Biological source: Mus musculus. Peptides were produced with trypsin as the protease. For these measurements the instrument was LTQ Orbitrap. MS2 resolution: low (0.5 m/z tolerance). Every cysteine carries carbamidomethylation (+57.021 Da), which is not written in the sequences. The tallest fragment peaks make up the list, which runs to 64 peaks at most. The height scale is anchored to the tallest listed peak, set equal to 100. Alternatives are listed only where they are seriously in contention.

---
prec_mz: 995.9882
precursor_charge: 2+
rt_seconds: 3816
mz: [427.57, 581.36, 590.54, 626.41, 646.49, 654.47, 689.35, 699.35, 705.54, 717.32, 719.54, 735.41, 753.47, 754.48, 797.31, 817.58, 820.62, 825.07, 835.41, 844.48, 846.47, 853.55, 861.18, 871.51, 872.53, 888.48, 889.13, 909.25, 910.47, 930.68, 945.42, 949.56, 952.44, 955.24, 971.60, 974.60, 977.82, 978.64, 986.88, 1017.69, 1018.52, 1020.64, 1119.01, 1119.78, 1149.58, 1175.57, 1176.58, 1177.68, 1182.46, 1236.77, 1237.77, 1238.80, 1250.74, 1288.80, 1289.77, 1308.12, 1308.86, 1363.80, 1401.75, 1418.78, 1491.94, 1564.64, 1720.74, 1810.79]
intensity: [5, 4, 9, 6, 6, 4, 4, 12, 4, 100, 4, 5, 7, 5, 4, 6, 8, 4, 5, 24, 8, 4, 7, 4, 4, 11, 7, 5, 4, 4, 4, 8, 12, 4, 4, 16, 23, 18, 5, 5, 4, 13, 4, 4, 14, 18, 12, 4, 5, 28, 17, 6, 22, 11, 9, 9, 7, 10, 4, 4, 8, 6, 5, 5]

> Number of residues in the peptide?
Its length is 17 residues.

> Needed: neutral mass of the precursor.
It is 1989.962 Da, since (m/z − 1.00728) × 2 gives that value.

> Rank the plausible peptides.
  SSEPVQLTEAETEYFVR[Label:13C(6)] | 0.99

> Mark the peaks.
[(427.57, "y(3)"), (590.54, "y(4)"), (719.54, "y(5)"), (820.62, "y(6)"), (949.56, "y(7)"), (1020.64, "y(8)"), (1149.58, "y(9)"), (1250.74, "y(10)"), (1363.80, "y(11)"), (1491.94, "y(12)"), (844.48, "y(14)^2"), (909.25, "y(15)^2"), (952.44, "y(16)^2"), (971.60, "b(9)"), (1401.75, "b(13)"), (1564.64, "b(14)"), (1810.79, "b(16)")]

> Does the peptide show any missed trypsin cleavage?
No site was missed.

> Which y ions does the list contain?
y3, y4, y5, y6, y7, y8, y9, y10, y11, y12, y14, y15 and y16.